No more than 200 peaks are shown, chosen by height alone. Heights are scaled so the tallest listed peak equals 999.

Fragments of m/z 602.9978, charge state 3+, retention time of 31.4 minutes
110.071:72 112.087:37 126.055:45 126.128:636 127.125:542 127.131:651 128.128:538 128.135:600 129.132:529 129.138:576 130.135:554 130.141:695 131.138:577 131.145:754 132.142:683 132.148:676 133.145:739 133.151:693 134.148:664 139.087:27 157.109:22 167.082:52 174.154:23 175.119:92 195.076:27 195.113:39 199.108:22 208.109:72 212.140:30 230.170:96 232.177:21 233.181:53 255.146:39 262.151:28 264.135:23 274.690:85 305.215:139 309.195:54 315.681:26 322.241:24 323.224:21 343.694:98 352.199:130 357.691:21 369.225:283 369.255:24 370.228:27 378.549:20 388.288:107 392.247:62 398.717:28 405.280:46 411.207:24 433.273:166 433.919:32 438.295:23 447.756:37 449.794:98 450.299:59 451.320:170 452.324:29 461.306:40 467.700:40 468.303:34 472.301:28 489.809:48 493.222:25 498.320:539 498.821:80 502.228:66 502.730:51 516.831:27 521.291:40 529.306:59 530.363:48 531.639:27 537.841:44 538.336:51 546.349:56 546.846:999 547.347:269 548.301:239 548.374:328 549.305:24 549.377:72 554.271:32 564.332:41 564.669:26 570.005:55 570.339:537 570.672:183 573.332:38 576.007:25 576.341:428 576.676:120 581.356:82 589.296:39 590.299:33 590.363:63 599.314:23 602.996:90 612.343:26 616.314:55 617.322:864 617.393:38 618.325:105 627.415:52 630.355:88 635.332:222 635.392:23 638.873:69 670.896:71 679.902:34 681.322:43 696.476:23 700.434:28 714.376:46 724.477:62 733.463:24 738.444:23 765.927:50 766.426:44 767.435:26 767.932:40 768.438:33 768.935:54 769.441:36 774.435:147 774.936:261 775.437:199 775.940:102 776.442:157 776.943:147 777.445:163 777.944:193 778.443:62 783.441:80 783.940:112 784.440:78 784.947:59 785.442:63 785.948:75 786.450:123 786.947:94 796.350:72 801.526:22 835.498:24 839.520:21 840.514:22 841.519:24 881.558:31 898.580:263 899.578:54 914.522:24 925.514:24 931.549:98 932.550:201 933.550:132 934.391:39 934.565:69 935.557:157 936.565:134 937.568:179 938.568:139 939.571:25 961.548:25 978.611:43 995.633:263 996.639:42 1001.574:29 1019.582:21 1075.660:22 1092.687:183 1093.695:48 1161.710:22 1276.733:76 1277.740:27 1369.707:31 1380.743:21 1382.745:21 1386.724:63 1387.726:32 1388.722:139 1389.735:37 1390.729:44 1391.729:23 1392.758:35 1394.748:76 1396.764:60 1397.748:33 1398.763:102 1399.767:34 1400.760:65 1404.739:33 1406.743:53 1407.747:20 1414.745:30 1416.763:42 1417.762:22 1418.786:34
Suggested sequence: (+304.21)-QDS(+79.97)PPPK(+304.21)PPR
P(correct): 99%
Modifications: a TMTpro tag on the N-terminus, phosphorylation on S3 and a TMTpro tag on K7; Molecular formula: C65[13C]14H130N17[15N]4O24P; Monoisotopic mass: 1805.9686 Da; Backbone bonds with an ion: 8 of 9; Measured neutral mass: 1805.972 Da
Fragment matches: [(175.119, "y1"), (369.225, "y3"), (801.526, "y4"), (898.580, "y5"), (449.794, "y5 2+"), (995.633, "y6"), (498.320, "y6 2+"), (1092.687, "y7"), (546.846, "y7 2+"), (433.273, "b1"), (548.301, "b2"), (157.109, "y1-H2O"), (255.146, "y2-NH3"), (352.199, "y3-NH3"), (881.558, "y5-NH3"), (978.611, "y6-NH3"), (489.809, "y6-NH3 2+"), (1075.660, "y7-NH3"), (538.336, "y7-NH3 2+"), (1161.710, "y8-H3PO4"), (581.356, "y8-H3PO4 2+"), (1276.733, "y9-H3PO4"), (638.873, "y9-H3PO4 2+"), (617.322, "b3-H3PO4"), (714.376, "b4-H3PO4"), (670.896, "b7-H3PO4 2+"), (405.280, "a1"), (570.339, "precursor-H3PO4 3+"), (602.996, "precursor 3+"), (195.113, "int(PP)"), (530.363, "int(PK(+304.21))"), (627.415, "int(PPK(+304.21))"), (112.087, "R-NH3 immonium"), (305.215, "cleaved tag"), (126.128, "reporter"), (127.125, "reporter"), (127.131, "reporter"), (128.128, "reporter"), (128.135, "reporter"), (129.132, "reporter"), (129.138, "reporter"), (130.135, "reporter"), (130.141, "reporter"), (131.138, "reporter"), (131.145, "reporter"), (132.142, "reporter"), (132.148, "reporter"), (133.145, "reporter"), (133.151, "reporter"), (134.148, "reporter"), (370.228, "y3 isotope"), (450.299, "y5 2+ isotope"), (498.821, "y6 2+ isotope"), (547.347, "y7 2+ isotope"), (549.305, "b2 isotope"), (570.672, "precursor-H3PO4 3+ isotope"), (618.325, "b3-H3PO4 isotope"), (899.578, "y5 isotope"), (996.639, "y6 isotope"), (1093.695, "y7 isotope"), (1277.740, "y9-H3PO4 isotope")]

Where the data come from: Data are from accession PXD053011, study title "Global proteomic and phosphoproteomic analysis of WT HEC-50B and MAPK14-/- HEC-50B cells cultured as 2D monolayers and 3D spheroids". Sample origin: Homo sapiens. Proteolytic enzyme: trypsin. MS2 spectra: HCD, acquired on Orbitrap Exploris 480.